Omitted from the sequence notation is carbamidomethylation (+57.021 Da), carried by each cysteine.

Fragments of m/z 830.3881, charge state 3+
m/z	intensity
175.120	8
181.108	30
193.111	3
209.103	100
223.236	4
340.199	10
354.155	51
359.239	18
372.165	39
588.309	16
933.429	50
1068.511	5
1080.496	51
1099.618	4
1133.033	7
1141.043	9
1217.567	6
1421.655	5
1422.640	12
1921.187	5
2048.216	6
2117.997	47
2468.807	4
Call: HAYPNKIEDGFHFTEDNDAIR
Conf.: 90%
Mods: none | Calculated monoisotopic mass: 2488.1408 Da | Precursor mass error: +0.7 ppm | Matched intensity: 91% | Bond coverage: 9 of 20 | Source protein: Putative Alpha/beta hydrolase fold (NVIE_007160, A0A060HI25) | Protein positions: 66-86 | Organism: Nitrososphaera viennensis
Peak labels: y1 = 175.120; a2 = 181.108; b2 = 209.103; int PNK = 340.199; b3-H2O = 354.155; y3 = 359.239; b3 = 372.165; y5 = 588.309; y8 = 933.429; b9 = 1068.511; y9 = 1080.496; y19++ = 1141.043; y10 = 1217.567; y12 = 1421.655; y18 = 2117.997

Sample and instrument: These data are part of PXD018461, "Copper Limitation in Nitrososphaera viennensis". Organism of origin: Nitrososphaera viennensis EN76. The sample: strain: EN76; material: cells; treatment: copper limitation (TETA chelator); time: 13 days; extract: TRIzol protein extract. Enzyme: trypsin. The peptides were measured on Q Exactive Plus. Processing: isotope clusters collapsed and converted to charge 1; other peaks left as measured.